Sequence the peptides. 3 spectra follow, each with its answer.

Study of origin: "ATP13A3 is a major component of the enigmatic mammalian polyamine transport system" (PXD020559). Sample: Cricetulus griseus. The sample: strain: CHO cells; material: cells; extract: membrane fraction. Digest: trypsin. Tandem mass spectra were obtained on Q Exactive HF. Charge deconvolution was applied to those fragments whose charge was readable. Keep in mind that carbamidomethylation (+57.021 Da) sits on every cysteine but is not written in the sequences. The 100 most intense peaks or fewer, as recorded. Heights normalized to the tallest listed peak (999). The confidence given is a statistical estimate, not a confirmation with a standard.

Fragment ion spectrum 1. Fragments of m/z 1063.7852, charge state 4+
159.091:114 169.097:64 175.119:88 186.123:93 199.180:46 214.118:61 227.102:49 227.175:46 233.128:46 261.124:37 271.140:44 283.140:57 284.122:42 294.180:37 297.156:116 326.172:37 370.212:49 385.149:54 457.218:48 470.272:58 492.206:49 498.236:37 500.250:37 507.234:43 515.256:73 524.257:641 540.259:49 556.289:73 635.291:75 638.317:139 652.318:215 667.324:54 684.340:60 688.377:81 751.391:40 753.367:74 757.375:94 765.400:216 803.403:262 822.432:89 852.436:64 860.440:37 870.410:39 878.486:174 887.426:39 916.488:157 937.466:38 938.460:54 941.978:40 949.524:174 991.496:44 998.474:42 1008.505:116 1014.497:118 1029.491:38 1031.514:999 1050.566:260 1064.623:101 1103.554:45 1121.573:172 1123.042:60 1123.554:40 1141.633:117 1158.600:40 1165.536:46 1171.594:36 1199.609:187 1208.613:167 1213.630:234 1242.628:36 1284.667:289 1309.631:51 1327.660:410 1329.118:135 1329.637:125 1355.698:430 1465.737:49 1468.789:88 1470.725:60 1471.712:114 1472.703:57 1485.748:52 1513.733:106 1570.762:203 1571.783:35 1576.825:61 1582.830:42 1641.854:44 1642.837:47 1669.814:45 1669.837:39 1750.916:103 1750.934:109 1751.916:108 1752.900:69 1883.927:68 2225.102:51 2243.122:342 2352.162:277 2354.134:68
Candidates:
* RALEAFDLDPAQWGVNVQPYSGSPANLAAYTALLQPHDR (confidence 0.99)
Precursor error: -0.5 ppm
Intensity explained: 70%
Protein: Serine hydroxymethyltransferase (Shmt2, G3HW36)
Residues the ladder does not order: R1-E4, A5-F6, P10-A11, N16-V17, P19-S23, P24-A25, P36-D38
Ions assigned: 159.091 W immonium, 169.097 int. PA, 175.119 y1, 186.123 int. VN-CO, 199.180 int. LL-CO, 214.118 int. VN, 227.175 int. LL, 233.128 int. PY-CO, 261.124 int. PY, 271.140 int. GVN, 283.140 int. PAN, 284.122 int. DPA, 297.156 int. PAQ, 326.172 int. LDP, 370.212 int. GVNV, 457.218 int. WGVN, 470.272 b4, 492.206 int. PYSGS, 507.234 y4-NH3, 524.257 y4, 540.259 int. PAQWG, 635.291 y5-NH3, 652.318 y5, 688.377 b6, 757.375 b13++, 765.400 y6, 803.403 b7, 878.486 y7, 916.488 b8, 941.978 b17++, 949.524 y8, 1014.497 b9-NH3, 1031.514 b9, 1050.566 y9, 1121.573 y21++, 1171.594 a11, 1199.609 b11, 1213.630 y10, 1284.667 y11, 1327.660 b12, 1355.698 y12, 1468.789 y13, 1485.748 a13, 1513.733 b13, 1570.762 b14, 1571.783 b14 13C, 1582.830 y14, 1641.854 a15, 1642.837 a15 13C, 1669.837 b15, 1750.916 y16, 1751.916 y16 13C, 1752.900 y16 13C2, 2225.102 y21-NH3, 2352.162 y22-H2O

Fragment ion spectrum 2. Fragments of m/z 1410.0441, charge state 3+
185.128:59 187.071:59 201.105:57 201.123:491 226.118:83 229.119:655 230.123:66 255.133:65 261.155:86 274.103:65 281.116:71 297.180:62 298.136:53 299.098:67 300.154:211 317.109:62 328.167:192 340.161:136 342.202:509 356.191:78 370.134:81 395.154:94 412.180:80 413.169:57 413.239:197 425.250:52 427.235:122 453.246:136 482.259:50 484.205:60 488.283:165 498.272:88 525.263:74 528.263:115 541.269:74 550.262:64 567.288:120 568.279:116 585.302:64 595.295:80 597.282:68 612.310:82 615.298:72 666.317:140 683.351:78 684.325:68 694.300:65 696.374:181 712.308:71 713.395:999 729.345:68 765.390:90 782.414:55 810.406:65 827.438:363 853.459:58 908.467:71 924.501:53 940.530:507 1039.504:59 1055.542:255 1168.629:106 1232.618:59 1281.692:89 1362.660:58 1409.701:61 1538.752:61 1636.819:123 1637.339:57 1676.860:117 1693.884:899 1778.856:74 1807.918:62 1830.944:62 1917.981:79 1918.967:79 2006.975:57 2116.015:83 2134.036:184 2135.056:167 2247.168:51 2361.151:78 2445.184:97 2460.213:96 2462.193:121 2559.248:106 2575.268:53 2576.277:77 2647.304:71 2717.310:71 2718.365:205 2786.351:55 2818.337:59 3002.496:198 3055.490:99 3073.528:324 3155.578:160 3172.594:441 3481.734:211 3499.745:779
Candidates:
* DLIADSNPMVVANAVAALSEISESHPNSNLLDLNPQNINK (confidence 0.99)
Precursor error: -0.3 ppm
Intensity explained: 78%
Residues the ladder does not order: D1-L2, P8-V10, N13-V15, A17-E20, S22-E23, P26-N29, P35-Q36, N37-I38, N39-K40
Ions assigned: 185.128 int. IA, 187.071 int. AD, 201.123 a2, 226.118 int. PQ, 229.119 b2, 230.123 b2 13C, 261.155 y2, 274.103 int. ADS, 299.098 int. DSN-H2O, 300.154 y5-NH3++, 317.109 int. DSN, 328.167 int. PMV, 340.161 int. NPQ, 342.202 b3, 356.191 int. QNI, 413.239 b4, 427.235 int. PMVV, 453.246 int. LNPQ, 488.283 y4, 498.272 int. PMVVA, 528.263 b5, 567.288 int. PQNIN, 597.282 b6-H2O, 612.310 int. PMVVAN, 615.298 b6, 696.374 y6-NH3, 712.308 b7-NH3, 713.395 y6, 729.345 b7, 810.406 y7-NH3, 827.438 y7, 940.530 y8, 1039.504 b10-NH3, 1055.542 y9, 1168.629 y10, 1281.692 y11, 1676.860 y15-NH3, 1693.884 y15, 1830.944 y16, 1917.981 y17, 1918.967 y17 13C, 2116.015 y19-H2O, 2134.036 y19, 2135.056 y19 13C, 2247.168 y20, 2445.184 y22-H2O, 2559.248 y23-NH3, 2647.304 y24, 2718.365 y25, 3002.496 y28, 3055.490 y29-H2O, 3073.528 y29, 3155.578 b31-H2O, 3172.594 y30, 3481.734 y33-H2O, 3499.745 y33

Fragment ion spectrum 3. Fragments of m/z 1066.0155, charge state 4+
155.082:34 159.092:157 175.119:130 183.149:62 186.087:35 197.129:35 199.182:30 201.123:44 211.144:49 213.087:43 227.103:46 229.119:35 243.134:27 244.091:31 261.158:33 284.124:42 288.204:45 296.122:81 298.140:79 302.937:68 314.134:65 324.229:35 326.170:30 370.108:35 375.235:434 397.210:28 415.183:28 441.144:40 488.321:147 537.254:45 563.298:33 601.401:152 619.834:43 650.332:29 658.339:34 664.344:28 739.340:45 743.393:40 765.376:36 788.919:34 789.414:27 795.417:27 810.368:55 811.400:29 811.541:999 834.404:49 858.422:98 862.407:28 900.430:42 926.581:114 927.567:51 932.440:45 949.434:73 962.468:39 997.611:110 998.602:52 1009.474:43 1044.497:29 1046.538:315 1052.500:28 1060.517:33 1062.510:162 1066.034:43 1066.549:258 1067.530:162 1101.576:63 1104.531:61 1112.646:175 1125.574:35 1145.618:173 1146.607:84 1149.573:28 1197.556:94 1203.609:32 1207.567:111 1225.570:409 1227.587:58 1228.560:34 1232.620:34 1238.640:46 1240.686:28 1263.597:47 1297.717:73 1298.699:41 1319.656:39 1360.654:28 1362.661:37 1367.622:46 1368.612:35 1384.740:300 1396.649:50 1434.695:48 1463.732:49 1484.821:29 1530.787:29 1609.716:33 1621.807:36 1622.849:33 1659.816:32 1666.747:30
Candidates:
* KSDLFQDDLYPDTAGPEAALEAEDWVSGQDADPILISLR (confidence 0.99)
Precursor error: -1.3 ppm
Intensity explained: 59%
Protein: Coronin (Coro1b, G3I3Z5)
Residues the ladder does not order: K1-D7, P11-A14, P16-A18, A19-V26, P33-I34
Ions assigned: 155.082 int. GP, 159.092 W immonium, 175.119 y1, 183.149 int. PI-CO, 186.087 int. GQ, 201.123 int. IS, 211.144 int. PI, 213.087 int. PD, 227.103 int. PE, 229.119 int. DL, 243.134 int. LE, 244.091 int. QD, 261.158 int. LF, 284.124 int. GPE, 288.204 y2, 298.140 int. PEA, 314.134 b3-NH3, 324.229 int. PIL, 326.170 int. DPI, 375.235 y3, 397.210 int. ADPI, 488.321 y4, 601.401 y5, 811.541 y7, 834.404 b7, 926.581 y8, 949.434 b8, 997.611 y9, 998.602 y9 13C, 1009.474 b19-NH3++, 1044.497 b9-H2O, 1062.510 b9, 1112.646 y10, 1149.573 y21++, 1207.567 b10-H2O, 1225.570 b10, 1240.686 y11, 1297.717 y12, 1298.699 y12 13C, 1384.740 y13, 1609.716 b14, 1666.747 b15